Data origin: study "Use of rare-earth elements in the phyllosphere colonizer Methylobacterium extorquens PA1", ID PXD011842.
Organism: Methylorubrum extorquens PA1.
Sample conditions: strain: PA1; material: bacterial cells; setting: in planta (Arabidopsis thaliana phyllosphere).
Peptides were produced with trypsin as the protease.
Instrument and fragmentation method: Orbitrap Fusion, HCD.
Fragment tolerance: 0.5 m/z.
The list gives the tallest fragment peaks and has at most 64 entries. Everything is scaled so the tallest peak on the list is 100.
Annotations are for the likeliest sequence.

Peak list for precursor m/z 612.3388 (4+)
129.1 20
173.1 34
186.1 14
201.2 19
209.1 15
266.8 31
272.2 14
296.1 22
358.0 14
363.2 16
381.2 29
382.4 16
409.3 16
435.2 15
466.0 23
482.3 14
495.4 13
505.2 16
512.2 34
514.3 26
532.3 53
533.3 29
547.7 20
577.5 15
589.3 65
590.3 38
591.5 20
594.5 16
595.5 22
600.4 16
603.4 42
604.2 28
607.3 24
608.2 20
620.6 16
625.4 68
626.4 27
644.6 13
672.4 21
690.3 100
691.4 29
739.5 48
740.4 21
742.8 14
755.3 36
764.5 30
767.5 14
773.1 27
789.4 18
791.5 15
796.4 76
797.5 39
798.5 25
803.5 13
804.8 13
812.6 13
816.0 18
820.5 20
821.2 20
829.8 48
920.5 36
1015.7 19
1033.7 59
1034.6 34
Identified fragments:
y5 435.2
y6 532.3
y7 589.3
y8 690.3
y9 789.4
b6 607.3
b8 791.5
b10 1033.7
b15(3+) 482.3
b16(2+) 773.1
b17(2+) 829.8
y1-H2O 129.1
y2-H2O 186.1
y6-H2O 514.3
y20(2+) or b9 920.5
y8+i 691.4
b10+i 1034.6
Best candidate: EIVHAGALELPKGGATLVTGPSGSGK
Probability: 0.99
Modified residues: none
Calculated mass: 2445.3227 Da
Backbone bonds with an ion: 10 of 25
Residues whose order the peaks leave open: E1-G6, A7-L8, E9-L10, P11-A15, S22-K26